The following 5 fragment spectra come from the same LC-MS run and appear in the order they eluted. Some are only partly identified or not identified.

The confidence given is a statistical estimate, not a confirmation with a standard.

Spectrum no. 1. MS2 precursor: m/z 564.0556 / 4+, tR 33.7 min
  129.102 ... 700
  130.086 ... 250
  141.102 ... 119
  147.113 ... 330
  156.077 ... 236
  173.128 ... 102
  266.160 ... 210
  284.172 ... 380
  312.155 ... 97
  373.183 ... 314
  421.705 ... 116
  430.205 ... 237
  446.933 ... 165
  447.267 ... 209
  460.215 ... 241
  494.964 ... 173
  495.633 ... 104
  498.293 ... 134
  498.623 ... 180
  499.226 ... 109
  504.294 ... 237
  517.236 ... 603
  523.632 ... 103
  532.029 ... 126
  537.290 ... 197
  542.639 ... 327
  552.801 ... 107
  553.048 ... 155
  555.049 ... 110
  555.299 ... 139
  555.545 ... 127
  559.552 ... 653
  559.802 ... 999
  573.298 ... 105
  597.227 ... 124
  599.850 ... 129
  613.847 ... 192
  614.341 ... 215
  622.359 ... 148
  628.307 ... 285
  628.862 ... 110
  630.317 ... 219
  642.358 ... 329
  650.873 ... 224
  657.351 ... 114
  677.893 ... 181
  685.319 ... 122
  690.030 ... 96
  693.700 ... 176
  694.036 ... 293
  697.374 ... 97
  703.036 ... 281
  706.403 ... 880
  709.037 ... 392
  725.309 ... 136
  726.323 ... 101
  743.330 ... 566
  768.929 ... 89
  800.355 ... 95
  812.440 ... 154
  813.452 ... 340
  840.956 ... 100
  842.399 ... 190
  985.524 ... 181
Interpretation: [Carbamidomethyl]-RTDSLSSLRPIKVDSQEHK (prob. 60%) / RTD[Carbamidomethyl]SLSSLRPIKVDSQEHK (prob. 10%)
Peak labels, assuming the first: 147.113 (y1 +K), 284.172 (y2 +H), 628.307 (y5 +SQE), 743.330 (y6 +D), 842.399 (y7 +V), 421.705 (y7²⁺), 768.929 (y13²⁺), 812.440 (y14²⁺ +S), 430.205 (b3 +[Carbamidomethyl]-RTD), 517.236 (b4 +S), 630.317 (b5 +L), 537.290 (b9²⁺), 642.358 (b11²⁺ +PI), 706.403 (b12²⁺ +K), 504.294 (b13³⁺ +V), 813.452 (b14²⁺ +D), 542.639 (b14³⁺), 614.341 (b16³⁺ +SQ), 985.524 (b17²⁺ +E), 657.351 (b17³⁺), 703.036 (b18³⁺ +H), 129.102 (y1-H2O), 130.086 (y1-NH3), 266.160 (y2-H2O), 499.226 (b4-H2O), 559.552 (p-H2O⁴⁺), 559.802 (p-NH3⁴⁺)

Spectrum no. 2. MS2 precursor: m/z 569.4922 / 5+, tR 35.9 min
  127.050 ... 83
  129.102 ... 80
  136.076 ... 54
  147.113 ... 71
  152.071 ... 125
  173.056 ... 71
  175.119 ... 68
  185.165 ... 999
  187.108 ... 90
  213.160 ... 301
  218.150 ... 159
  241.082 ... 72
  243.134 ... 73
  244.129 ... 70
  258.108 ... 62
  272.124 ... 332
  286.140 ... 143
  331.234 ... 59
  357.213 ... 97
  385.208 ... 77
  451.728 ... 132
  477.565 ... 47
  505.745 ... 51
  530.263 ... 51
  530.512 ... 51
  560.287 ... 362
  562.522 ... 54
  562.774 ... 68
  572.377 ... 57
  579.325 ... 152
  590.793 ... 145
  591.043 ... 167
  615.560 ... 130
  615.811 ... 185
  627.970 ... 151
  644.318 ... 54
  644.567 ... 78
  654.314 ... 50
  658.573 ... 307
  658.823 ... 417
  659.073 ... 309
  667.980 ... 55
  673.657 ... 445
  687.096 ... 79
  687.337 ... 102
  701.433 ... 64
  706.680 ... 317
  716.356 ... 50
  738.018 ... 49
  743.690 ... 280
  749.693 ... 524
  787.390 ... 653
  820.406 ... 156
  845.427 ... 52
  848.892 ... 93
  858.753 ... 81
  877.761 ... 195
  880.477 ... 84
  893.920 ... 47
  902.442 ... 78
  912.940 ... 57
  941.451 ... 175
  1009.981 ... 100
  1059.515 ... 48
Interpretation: VLGDVIEVHGKH[Carbamidomethyl]EERQDEHGFISR (prob. 30%) / VLGDVIEVHGKHEERQDEH[Carbamidomethyl]GFISR (prob. 20%) / VLGDVIEVHGKHE[Carbamidomethyl]ERQDEHGFISR (prob. 10%) / VLGDVIEVHGKHEERQDE[Carbamidomethyl]HGFISR (prob. 5%)
Peak labels, assuming the first: 175.119 (y1 +R), 579.325 (y5), 845.427 (y7 +EH), 687.337 (y11²⁺), 848.892 (y13²⁺ +H[Carbamidomethyl]E), 912.940 (y14²⁺ +K), 941.451 (y15²⁺ +G), 627.970 (y15³⁺), 1009.981 (y16²⁺ +H), 673.657 (y16³⁺), 1059.515 (y17²⁺ +V), 706.680 (y17³⁺), 749.693 (y18³⁺ +E), 787.390 (y19³⁺ +I), 820.406 (y20³⁺ +V), 858.753 (y21³⁺ +D), 877.761 (y22³⁺ +G), 213.160 (b2 +VL), 385.208 (b4 +GD), 185.165 (a2), 357.213 (a4), 173.056 (int GD), 243.134 (int IE), 272.124 (int GDV), 286.140 (int LGD)

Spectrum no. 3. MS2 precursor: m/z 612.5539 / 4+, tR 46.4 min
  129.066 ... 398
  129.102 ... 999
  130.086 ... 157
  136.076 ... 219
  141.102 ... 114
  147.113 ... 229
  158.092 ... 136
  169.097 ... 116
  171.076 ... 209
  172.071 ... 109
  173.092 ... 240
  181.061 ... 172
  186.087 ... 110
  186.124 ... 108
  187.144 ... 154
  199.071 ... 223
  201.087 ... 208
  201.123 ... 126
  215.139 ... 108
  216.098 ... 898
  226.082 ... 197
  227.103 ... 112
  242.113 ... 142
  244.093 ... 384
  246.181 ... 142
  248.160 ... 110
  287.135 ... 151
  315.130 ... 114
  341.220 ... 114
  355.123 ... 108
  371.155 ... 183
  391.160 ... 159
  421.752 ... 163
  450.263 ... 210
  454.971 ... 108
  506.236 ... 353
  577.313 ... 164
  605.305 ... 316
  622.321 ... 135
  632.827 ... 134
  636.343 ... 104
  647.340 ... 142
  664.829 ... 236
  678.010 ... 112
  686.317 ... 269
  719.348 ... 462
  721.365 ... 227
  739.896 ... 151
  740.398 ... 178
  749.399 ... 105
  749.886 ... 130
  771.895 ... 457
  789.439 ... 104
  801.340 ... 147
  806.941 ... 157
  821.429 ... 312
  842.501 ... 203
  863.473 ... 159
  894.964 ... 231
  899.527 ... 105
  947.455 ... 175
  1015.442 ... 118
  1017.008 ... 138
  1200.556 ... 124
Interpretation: TNAENEFVTIKK[Carbamidomethyl]DVDGAYM[Oxidation]TK (prob. 85%)
Peak labels: 147.113 (y1 +K), 248.160 (y2 +T), 686.317 (y6), 801.340 (y7 +D), 1015.442 (y9 +DV), 1200.556 (y10 +K[Carbamidomethyl]), 664.829 (y11²⁺ +K), 721.365 (y12²⁺ +I), 771.895 (y13²⁺ +T), 821.429 (y14²⁺ +V), 894.964 (y15²⁺ +F), 678.010 (y17³⁺ +NE), 216.098 (b2 +TN), 287.135 (b3 +A), 129.102 (y1-H2O), 130.086 (y1-NH3), 622.321 (y6-CH4SO), 632.827 (y11-CH4SO²⁺), 739.896 (y13-CH4SO²⁺), 199.071 (b2-NH3), 244.093 (int DGA), 315.130 (int NAE), 391.160 (int NEF), 136.076 (imm Y), 740.398 (y13-CH4SO²⁺ isotope)

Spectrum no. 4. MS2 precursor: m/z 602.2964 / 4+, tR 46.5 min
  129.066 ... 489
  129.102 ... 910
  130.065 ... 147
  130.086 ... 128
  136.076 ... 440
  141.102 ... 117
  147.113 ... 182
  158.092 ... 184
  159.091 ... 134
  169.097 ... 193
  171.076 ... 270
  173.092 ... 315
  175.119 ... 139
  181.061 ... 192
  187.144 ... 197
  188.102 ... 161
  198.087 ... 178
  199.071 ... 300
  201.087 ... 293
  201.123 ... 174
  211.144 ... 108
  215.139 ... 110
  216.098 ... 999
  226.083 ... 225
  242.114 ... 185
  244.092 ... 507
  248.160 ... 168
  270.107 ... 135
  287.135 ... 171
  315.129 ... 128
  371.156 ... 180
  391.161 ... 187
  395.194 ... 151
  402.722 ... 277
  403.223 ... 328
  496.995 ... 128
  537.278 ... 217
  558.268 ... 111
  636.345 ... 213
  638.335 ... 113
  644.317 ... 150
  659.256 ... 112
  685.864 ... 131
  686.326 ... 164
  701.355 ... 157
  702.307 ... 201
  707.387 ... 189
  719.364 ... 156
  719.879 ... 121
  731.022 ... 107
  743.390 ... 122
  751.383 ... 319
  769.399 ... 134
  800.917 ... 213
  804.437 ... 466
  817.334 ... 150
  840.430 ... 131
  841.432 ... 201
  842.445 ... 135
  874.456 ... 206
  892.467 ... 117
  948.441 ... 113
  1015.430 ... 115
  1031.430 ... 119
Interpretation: TNAENEFVTIKKDVDGAYM[Dioxidation]TK (prob. 85%)
Peak labels: 147.113 (y1 +K), 248.160 (y2 +T), 702.307 (y6), 817.334 (y7 +D), 1031.430 (y9 +DV), 644.317 (y11²⁺ +KK), 751.383 (y13²⁺ +TI), 800.917 (y14²⁺ +V), 874.456 (y15²⁺ +F), 731.022 (y19³⁺), 216.098 (b2 +TN), 287.135 (b3 +A), 659.256 (b6 +ENE), 129.102 (y1-H2O), 130.086 (y1-NH3), 198.087 (b2-H2O), 199.071 (b2-NH3), 270.107 (b3-NH3), 188.102 (a2), 244.092 (int DGA), 315.129 (int NAE), 391.161 (int NEF), 136.076 (imm Y)

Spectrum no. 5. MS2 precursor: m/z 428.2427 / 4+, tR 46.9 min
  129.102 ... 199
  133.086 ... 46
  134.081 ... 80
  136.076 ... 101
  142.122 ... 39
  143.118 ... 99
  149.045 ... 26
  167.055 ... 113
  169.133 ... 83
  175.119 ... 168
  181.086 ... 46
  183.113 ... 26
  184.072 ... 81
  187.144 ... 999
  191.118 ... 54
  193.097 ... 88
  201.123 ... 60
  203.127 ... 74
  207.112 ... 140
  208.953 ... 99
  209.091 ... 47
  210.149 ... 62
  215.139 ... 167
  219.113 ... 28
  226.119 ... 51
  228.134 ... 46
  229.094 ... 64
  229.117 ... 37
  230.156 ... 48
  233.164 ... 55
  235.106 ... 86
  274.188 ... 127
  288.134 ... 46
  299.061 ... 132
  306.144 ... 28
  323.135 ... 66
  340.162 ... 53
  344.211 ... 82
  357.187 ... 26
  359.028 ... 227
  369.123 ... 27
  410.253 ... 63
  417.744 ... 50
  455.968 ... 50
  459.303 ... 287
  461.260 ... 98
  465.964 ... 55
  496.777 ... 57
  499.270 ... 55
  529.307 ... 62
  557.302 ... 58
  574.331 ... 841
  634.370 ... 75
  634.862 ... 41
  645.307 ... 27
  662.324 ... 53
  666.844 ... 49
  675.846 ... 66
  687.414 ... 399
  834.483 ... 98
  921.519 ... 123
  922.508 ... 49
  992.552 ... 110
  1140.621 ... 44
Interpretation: TLNNKFASFIDK[Carbamidomethyl]VR (prob. 90%)
Peak labels: 175.119 (y1 +R), 274.188 (y2 +V), 459.303 (y3 +K[Carbamidomethyl]), 230.156 (y3²⁺), 574.331 (y4 +D), 687.414 (y5 +I), 344.211 (y5²⁺), 834.483 (y6 +F), 417.744 (y6²⁺), 921.519 (y7 +S), 461.260 (y7²⁺), 992.552 (y8 +A), 496.777 (y8²⁺), 499.270 (y12³⁺), 215.139 (b2 +TL), 557.302 (y4-NH3), 187.144 (a2), 191.118 (int FA-CO), 201.123 (int ID-CO), 207.112 (int SF-CO), 219.113 (int FA), 228.134 (int LN), 229.094 (int NN), 229.117 (int ID), 235.106 (int SF), 288.134 (int FAS-H2O), 306.144 (int FAS), 357.187 (int NNK)

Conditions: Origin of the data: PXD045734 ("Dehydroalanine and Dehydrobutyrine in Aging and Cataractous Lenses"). Taxon: Homo sapiens. Sample details: material: lens fiber cells; extract: urea-insoluble fraction; lens region: cortex. Protein cleavage by trypsin. Spectra were recorded on Q Exactive using HCD fragmentation.